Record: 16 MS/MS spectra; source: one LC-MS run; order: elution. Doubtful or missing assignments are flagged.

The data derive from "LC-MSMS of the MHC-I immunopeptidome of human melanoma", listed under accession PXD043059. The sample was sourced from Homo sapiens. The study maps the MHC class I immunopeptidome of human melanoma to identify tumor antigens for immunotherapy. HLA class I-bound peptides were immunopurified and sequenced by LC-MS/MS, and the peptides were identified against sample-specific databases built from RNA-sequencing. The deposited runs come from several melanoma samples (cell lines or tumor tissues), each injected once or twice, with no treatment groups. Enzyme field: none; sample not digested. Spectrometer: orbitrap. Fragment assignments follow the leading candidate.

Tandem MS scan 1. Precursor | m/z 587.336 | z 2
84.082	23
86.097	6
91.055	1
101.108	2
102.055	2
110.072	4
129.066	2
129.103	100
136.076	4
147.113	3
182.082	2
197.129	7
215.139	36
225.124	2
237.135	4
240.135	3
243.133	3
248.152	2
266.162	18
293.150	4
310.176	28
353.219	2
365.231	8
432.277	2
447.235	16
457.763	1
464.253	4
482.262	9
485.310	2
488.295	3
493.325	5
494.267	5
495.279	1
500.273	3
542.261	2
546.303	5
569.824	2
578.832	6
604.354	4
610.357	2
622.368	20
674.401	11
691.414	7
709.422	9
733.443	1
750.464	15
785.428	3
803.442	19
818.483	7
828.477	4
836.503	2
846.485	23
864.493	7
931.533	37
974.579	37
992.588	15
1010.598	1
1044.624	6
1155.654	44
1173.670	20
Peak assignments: 182.08 = y1+ +Y, 310.18 = y2+ +K, 447.24 = y3+ +H, 546.30 = y4+ +V, 674.40 = y5+ +K, 803.44 = y6+ +E, 931.53 = y7+ +K, 1044.62 = y8+ +I, 243.13 = b2+ +EI, 500.27 = b4+ +KE, 864.49 = b7+ +KVH, 992.59 = b8+ +K, 293.15 = y2-NH3+, 785.43 = y6-H2O+, 457.76 = y7-NH3++, 225.12 = b2-H2O+, 353.22 = b3-H2O+, 482.26 = b4-H2O+, 610.36 = b5-H2O+, 709.42 = b6-H2O+, 846.49 = b7-H2O+, 974.58 = b8-H2O+, 102.06 = a1+, 215.14 = a2+, 836.50 = a7+, 1173.67 = p+, 237.14 = int VH, 266.16 = int HK, 365.23 = int KVH, 485.31 = int KEKV, 493.33 = int KVHK, 84.08 = Imm-K-NH3, 86.10 = Imm-L/I, 101.11 = Imm-K, 110.07 = Imm-H, 136.08 = Imm-Y
Best candidate: EIKEKVHKY (almost certain, 99%)

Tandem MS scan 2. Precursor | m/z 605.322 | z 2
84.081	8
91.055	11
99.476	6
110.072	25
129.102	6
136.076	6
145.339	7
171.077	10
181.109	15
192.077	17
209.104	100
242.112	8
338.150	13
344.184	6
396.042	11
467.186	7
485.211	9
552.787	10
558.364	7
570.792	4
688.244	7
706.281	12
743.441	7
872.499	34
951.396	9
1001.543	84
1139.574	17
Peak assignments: 558.36 = y5+, 743.44 = y7+ +AN, 872.50 = y8+ +E, 1001.54 = y9+ +E, 209.10 = b2+ +AH, 338.15 = b3+ +E, 467.19 = b4+ +E, 706.28 = b7-NH3+, 181.11 = a2+, 84.08 = Imm-K-NH3, 110.07 = Imm-H
Best candidate: AHEEANAARKL (highly likely, 90%)

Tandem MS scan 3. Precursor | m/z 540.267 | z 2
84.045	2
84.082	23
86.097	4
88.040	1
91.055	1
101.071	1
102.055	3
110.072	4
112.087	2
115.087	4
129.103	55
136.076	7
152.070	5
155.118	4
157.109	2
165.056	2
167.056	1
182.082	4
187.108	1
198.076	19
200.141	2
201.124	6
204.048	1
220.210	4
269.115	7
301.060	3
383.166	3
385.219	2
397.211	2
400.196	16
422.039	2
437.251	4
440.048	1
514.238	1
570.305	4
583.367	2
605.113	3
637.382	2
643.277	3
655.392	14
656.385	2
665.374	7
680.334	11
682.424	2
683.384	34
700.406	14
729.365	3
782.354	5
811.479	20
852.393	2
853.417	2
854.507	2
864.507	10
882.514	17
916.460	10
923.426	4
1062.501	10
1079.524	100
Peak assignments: 182.08 = y1+ +Y, 437.25 = y3+ +RV, 680.33 = y5+ +NE, 852.39 = y7+ +GD, 923.43 = y8+ +A, 400.20 = b4+, 514.24 = b5+ +N, 643.28 = b6+ +E, 383.17 = b4-NH3+, 782.35 = b7-NH3+, 1079.52 = p+, 84.05 = Imm-E-H2O, 88.04 = Imm-D, 102.06 = Imm-E, 112.09 = Imm-R-NH3, 136.08 = Imm-Y
Best candidate: RAGDNERVY (highly likely, 90%)

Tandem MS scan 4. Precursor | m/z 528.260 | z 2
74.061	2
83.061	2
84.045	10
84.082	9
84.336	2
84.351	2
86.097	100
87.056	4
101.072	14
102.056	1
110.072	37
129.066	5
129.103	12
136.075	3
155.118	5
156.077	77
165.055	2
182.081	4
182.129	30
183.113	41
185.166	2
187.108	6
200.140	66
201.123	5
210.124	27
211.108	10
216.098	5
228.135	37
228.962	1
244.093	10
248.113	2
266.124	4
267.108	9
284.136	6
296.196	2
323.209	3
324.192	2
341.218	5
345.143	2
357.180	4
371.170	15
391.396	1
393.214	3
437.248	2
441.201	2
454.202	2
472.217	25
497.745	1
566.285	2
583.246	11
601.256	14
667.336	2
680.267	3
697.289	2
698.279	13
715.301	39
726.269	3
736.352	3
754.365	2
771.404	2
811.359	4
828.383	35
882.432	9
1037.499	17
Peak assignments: 156.08 = y1+ +H, 284.14 = y2+ +Q, 371.17 = y3+ +S, 472.22 = y4+ +T, 601.26 = y5+ +E, 715.30 = y6+ +N, 828.38 = y7+ +I, 228.14 = b2+ +QV, 341.22 = b3+ +I, 266.12 = y2-H2O+, 267.11 = y2-NH3+, 454.20 = y4-H2O+, 583.25 = y5-H2O+, 697.29 = y6-H2O+, 698.28 = y6-NH3+, 811.36 = y7-NH3+, 210.12 = b2-H2O+, 211.11 = b2-NH3+, 323.21 = b3-H2O+, 324.19 = b3-NH3+, 437.25 = b4-H2O+, 566.29 = b5-H2O+, 667.34 = b6-H2O+, 754.37 = b7-H2O+, 882.43 = b8-H2O+, 101.07 = a1+, 200.14 = a2+, 216.10 = int SQ, 244.09 = int NE, 345.14 = int NET, 357.18 = int INE, 74.06 = Imm-T, 84.05 = Imm-E-H2O, 86.10 = Imm-L/I, 87.06 = Imm-N, 102.06 = Imm-E, 110.07 = Imm-H
Best candidate: QVINETSQH (almost certain, 99%)

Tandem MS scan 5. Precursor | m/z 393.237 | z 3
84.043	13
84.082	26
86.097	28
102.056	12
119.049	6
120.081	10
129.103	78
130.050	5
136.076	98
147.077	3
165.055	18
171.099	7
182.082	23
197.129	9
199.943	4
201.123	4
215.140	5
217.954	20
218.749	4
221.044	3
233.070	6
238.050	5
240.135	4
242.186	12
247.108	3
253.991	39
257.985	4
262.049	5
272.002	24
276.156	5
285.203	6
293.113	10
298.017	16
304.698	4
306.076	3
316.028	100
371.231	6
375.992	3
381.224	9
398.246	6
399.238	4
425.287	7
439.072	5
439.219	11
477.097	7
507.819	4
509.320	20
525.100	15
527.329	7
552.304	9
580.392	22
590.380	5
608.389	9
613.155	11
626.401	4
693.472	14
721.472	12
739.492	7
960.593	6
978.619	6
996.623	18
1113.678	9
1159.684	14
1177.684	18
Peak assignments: 182.08 = y1+ +Y, 439.22 = y3+ +KE, 552.30 = y4+ +I, 399.24 = b3+ +ELR, 527.33 = b4+ +K, 626.40 = b5+ +V, 739.49 = b6+ +I, 996.62 = b8+ +KE, 293.11 = y2-H2O+, 381.22 = b3-H2O+, 509.32 = b4-H2O+, 608.39 = b5-H2O+, 304.70 = b5-H2O++, 721.47 = b6-H2O+, 425.29 = b7-H2O++, 978.62 = b8-H2O+, 102.06 = a1+, 215.14 = a2+, 371.23 = int IKE, 84.04 = Imm-E-H2O, 84.08 = Imm-K-NH3, 86.10 = Imm-L/I, 136.08 = Imm-Y
Best candidate: ELRKVIKEY (almost certain, 99%)

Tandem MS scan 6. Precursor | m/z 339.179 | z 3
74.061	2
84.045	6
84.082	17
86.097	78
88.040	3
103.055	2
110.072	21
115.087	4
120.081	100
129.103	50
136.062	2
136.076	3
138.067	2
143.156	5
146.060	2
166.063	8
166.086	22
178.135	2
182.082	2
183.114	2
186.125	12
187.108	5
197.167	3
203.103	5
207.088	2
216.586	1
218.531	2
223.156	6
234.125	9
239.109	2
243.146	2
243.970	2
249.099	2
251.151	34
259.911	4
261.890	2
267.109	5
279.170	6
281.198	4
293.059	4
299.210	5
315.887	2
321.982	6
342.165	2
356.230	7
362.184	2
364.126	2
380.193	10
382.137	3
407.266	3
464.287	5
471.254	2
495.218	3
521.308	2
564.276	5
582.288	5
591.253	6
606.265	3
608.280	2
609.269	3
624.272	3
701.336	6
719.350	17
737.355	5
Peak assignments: 166.09 = y1+ +F, 279.17 = y2+ +L, 407.27 = y3+ +K, 464.29 = y4+ +G, 521.31 = y5+ +G, 251.15 = b2+ +LH, 380.19 = b3+ +E, 495.22 = b4+ +D, 609.27 = b6+ +GG, 737.36 = b7+ +K, 362.18 = b3-H2O+, 239.11 = b4-H2O++, 591.25 = b6-H2O+, 719.35 = b7-H2O+, 223.16 = a2+, 186.13 = int GK, 243.15 = int GGK, 249.10 = int HE-H2O, 267.11 = int HE, 299.21 = int GKL, 356.23 = int GGKL, 364.13 = int HED-H2O, 382.14 = int HED, 84.05 = Imm-E-H2O, 84.08 = Imm-K-NH3, 86.10 = Imm-L/I, 88.04 = Imm-D, 110.07 = Imm-H, 120.08 = Imm-F
Best candidate: LHEDGGKLF (almost certain, 99%)

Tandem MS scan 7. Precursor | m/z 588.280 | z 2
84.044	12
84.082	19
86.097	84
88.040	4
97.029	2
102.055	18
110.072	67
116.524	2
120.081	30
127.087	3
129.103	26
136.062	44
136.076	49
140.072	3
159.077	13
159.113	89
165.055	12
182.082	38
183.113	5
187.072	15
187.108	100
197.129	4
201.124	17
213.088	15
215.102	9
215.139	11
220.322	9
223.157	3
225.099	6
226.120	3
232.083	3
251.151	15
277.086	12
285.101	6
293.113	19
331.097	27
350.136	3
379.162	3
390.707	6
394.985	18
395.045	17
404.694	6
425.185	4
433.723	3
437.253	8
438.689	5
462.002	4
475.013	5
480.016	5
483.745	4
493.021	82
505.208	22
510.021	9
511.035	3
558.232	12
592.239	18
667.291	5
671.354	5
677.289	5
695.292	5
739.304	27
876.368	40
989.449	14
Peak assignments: 182.08 = y1+ +Y, 505.21 = y4+ +HGE, 592.24 = y5+ +S, 739.30 = y6+ +F, 876.37 = y7+ +H, 438.69 = y7++, 989.45 = y8+ +I, 187.11 = b2+ +SV, 437.25 = b4+ +IH, 671.35 = b6+ +FS, 293.11 = y2-H2O+, 350.14 = y3-H2O+, 159.11 = a2+, 159.08 = int GE-CO, 187.07 = int GE, 223.16 = int IH-CO, 225.10 = int SH, 251.15 = int IH, 84.04 = Imm-E-H2O, 86.10 = Imm-L/I, 102.06 = Imm-E, 110.07 = Imm-H, 120.08 = Imm-F, 136.08 = Imm-Y
Best candidate: SVIHFSHGEY (almost certain, 99%)

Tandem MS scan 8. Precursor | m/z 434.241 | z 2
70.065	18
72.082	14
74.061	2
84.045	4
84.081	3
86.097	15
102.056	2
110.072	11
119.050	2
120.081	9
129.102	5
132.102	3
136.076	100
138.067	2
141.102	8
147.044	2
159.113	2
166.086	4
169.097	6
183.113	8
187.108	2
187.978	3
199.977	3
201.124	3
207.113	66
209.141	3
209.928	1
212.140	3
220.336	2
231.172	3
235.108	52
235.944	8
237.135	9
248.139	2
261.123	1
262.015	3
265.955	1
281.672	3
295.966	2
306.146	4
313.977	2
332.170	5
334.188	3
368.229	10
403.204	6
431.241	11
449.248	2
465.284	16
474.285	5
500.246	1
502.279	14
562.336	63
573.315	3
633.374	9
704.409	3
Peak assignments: 132.10 = y1+ +I, 231.17 = y2+ +V, 368.23 = y3+ +H, 465.28 = y4+ +P, 562.34 = y5+ +P, 281.67 = y5++, 633.37 = y6+ +A, 704.41 = y7+ +A, 235.11 = b2+ +YA, 306.15 = b3+ +A, 403.20 = b4+ +P, 500.25 = b5+ +P, 207.11 = a2+, 141.10 = int AP-CO, 169.10 = int AP, 209.14 = int HV-CO, 237.14 = int HV, 332.17 = int PPH, 334.19 = int PHV, 431.24 = int PPHV, 70.07 = Imm-P, 72.08 = Imm-V, 86.10 = Imm-L/I, 110.07 = Imm-H, 136.08 = Imm-Y
Best candidate: YAAPPHVI (almost certain, 99%)

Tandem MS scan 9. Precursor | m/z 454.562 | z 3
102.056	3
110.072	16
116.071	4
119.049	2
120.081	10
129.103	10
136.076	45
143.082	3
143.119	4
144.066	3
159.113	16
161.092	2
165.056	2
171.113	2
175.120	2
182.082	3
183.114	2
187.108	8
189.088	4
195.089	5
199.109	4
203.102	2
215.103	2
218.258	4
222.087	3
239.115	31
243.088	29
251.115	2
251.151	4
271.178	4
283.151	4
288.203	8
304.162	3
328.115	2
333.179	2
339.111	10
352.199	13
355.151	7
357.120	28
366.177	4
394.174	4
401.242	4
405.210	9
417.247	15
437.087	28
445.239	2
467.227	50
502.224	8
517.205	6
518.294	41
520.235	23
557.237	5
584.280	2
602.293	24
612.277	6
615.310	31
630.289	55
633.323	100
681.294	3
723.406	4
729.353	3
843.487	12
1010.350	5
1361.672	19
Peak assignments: 288.20 = y2+ +RI, 417.25 = y3+ +E, 518.29 = y4+ +T, 633.32 = y5+ +D, 239.12 = b2+ +TH, 352.20 = b3+ +L, 467.23 = b4+ +D, 630.29 = b5+ +Y, 729.35 = b6+ +V, 271.18 = y2-NH3+, 615.31 = y5-H2O+, 612.28 = b5-H2O+, 602.29 = a5+, 1361.67 = p+, 187.11 = int VD-CO, 215.10 = int VD, 251.15 = int HL, 366.18 = int HLD, 502.22 = int DTER, 102.06 = Imm-E, 110.07 = Imm-H, 136.08 = Imm-Y
Best candidate: THLDYVDTERI (almost certain, 99%)

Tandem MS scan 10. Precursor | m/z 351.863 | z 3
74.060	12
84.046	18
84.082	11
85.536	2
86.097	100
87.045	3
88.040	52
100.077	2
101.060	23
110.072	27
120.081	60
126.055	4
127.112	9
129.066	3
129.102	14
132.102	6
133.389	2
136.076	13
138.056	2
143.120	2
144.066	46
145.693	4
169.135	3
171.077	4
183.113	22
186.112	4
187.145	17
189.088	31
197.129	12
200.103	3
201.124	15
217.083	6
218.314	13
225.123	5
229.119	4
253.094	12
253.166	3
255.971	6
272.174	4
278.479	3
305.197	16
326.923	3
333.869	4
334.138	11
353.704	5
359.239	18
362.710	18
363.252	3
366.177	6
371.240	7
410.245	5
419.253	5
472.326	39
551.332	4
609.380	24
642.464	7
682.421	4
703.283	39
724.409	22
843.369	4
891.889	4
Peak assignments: 132.10 = y1+ +L, 359.24 = y3+ +RA, 472.33 = y4+ +I, 609.38 = y5+ +H, 305.20 = y5++, 724.41 = y6+ +D, 362.71 = y6++, 419.25 = y7++ +L, 217.08 = b2+ +DT, 353.70 = y6-H2O++, 410.25 = y7-H2O++, 88.04 = a1+, 189.09 = a2+, 201.12 = int LD-CO, 229.12 = int LD, 253.09 = int DH, 366.18 = int LDH, 74.06 = Imm-T, 86.10 = Imm-L/I, 110.07 = Imm-H
Best candidate: DTLDHIRAL (almost certain, 99%)

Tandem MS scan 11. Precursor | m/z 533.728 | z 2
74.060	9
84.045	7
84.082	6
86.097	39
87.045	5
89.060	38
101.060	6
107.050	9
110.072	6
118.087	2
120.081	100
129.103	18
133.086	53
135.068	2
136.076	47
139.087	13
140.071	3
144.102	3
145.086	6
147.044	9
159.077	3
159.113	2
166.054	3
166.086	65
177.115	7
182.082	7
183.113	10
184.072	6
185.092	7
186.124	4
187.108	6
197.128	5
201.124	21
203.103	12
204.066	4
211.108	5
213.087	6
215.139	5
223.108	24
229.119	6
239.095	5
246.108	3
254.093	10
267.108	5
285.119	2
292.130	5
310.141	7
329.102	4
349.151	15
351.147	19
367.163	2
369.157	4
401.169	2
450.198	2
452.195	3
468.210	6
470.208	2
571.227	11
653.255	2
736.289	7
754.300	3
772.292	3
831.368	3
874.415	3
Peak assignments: 166.09 = y1+ +F, 267.11 = b2+ +EH, 653.26 = b6+, 754.30 = b7+ +T, 736.29 = b7-H2O+, 74.06 = Imm-T, 84.05 = Imm-E-H2O, 110.07 = Imm-H, 120.08 = Imm-F
Best candidate: EHAEADTFF (about even, 55%)

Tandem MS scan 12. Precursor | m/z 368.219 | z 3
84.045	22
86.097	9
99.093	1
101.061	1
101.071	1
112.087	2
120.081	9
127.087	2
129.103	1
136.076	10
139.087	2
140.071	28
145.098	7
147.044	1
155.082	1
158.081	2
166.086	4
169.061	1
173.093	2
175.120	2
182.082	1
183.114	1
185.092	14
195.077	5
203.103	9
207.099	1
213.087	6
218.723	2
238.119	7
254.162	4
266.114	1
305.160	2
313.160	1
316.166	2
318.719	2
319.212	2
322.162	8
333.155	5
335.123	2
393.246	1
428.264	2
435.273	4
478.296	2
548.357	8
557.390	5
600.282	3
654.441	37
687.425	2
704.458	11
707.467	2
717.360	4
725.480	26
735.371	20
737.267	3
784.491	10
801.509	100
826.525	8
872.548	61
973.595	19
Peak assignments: 166.09 = y1+ +F, 435.27 = y3+ +LR, 548.36 = y4+ +L, 704.46 = y5+ +R, 801.51 = y6+ +P, 872.55 = y7+ +A, 973.60 = y8+ +T, 305.16 = y2-NH3+, 687.43 = y5-NH3+, 784.49 = y6-NH3+, 428.26 = y7-NH3++, 478.30 = y8-H2O++, 213.09 = b2-H2O+, 203.10 = a2+, 145.10 = int TA-CO, 155.08 = int TA-H2O, 173.09 = int TA, 254.16 = int PR, 84.05 = Imm-E-H2O, 86.10 = Imm-L/I, 112.09 = Imm-R-NH3, 120.08 = Imm-F
Best candidate: ETAPRLLRF (almost certain, 99%)

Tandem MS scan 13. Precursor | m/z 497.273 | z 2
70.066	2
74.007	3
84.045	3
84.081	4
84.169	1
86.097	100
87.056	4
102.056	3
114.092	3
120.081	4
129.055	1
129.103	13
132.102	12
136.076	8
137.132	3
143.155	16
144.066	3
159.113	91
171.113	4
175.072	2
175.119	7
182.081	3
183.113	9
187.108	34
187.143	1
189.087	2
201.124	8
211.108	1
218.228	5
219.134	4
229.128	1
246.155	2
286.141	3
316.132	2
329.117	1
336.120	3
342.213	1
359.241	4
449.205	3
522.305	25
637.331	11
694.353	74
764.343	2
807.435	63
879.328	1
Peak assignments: 175.12 = y1+ +R, 246.16 = y2+ +A, 359.24 = y3+ +L, 522.31 = y4+ +Y, 637.33 = y5+ +D, 694.35 = y6+ +G, 807.44 = y7+ +I, 187.11 = b2+ +SV, 229.13 = y2-NH3+, 342.21 = y3-NH3+, 159.11 = a2+, 171.11 = int IG, 286.14 = int IGD, 336.12 = int GDY, 449.21 = int IGDY, 86.10 = Imm-L/I, 136.08 = Imm-Y
Best candidate: SVIGDYLAR (almost certain, 99%)

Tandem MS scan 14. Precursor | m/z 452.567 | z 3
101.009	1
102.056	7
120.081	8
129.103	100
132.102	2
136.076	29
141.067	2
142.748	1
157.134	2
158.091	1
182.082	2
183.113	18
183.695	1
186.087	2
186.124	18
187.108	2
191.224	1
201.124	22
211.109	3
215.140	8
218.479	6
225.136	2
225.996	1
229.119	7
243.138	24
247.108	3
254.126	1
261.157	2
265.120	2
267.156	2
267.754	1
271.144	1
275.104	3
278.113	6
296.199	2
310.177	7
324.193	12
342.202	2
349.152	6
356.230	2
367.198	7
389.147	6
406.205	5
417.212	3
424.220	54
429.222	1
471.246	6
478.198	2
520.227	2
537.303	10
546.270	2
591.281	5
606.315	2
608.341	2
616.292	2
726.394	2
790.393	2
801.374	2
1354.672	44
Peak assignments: 182.08 = y1+ +Y, 310.18 = y2+ +K, 367.20 = y3+ +G, 424.22 = y4+ +G, 537.30 = y5+ +I, 608.34 = y6+ +A, 229.12 = b2+ +EV, 342.20 = b3+ +L, 471.25 = b4+ +E, 211.11 = b2-H2O+, 324.19 = b3-H2O+, 801.37 = b7-H2O+, 102.06 = a1+, 201.12 = a2+, 349.15 = int YNA, 356.23 = int IGGK, 478.20 = int EYNA, 136.08 = Imm-Y
Best candidate: EVLEYNAIGGKY (almost certain, 99%)

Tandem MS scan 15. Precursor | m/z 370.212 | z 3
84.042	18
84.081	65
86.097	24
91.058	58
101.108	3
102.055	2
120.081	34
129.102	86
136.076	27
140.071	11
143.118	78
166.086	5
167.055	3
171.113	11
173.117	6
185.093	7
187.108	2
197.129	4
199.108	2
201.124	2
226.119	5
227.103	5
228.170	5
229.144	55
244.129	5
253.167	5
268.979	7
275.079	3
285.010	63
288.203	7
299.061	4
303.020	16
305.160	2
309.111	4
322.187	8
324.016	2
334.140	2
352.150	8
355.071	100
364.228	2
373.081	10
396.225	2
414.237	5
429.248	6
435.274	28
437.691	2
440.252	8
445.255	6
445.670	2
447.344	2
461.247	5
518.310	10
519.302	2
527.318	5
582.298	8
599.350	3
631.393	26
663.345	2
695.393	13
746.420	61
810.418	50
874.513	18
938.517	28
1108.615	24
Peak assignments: 166.09 = y1+ +F, 322.19 = y2+ +R, 435.27 = y3+ +L, 582.30 = y4+ +M[+15.9949], 695.39 = y5+ +L, 810.42 = y6+ +D, 938.52 = y7+ +K, 519.30 = y8++ +V, 171.11 = b2+ +AV, 414.24 = b4+ +KD, 527.32 = b5+ +L, 305.16 = y2-NH3+, 518.31 = y4-CH4SO+, 631.39 = y5-CH4SO+, 746.42 = y6-CH4SO+, 874.51 = y7-CH4SO+, 461.25 = y7-NH3++, 396.23 = b4-H2O+, 199.11 = b4-NH3++, 143.12 = a2+, 1108.62 = p+, 84.08 = Imm-K-NH3, 86.10 = Imm-L/I, 101.11 = Imm-K, 120.08 = Imm-F
Best candidate: AVKDLM[+15.9949]LRF (almost certain, 99%)

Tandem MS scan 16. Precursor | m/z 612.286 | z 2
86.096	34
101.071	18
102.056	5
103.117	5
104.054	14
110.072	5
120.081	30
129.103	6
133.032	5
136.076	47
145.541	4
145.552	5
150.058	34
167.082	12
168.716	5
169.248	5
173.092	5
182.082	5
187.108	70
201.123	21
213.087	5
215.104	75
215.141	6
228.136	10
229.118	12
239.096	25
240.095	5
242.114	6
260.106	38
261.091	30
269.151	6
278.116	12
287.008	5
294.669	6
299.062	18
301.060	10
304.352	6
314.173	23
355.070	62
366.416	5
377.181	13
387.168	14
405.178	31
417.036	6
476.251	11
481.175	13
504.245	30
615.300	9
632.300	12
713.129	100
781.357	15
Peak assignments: 150.06 = y1+ +M, 278.12 = y2+ +Q, 377.18 = y3+ +V, 781.36 = y7+, 215.10 = b2+ +DV, 314.17 = b3+ +V, 260.11 = y2-H2O+, 261.09 = y2-NH3+, 187.11 = a2+, 242.11 = int PGS, 405.18 = int PGSY, 504.25 = int PGSYV, 632.30 = int PGSYVQ, 101.07 = Imm-Q, 102.06 = Imm-E, 104.05 = Imm-M, 136.08 = Imm-Y
Best candidate: DVVEPGSYVQM (almost certain, 99%)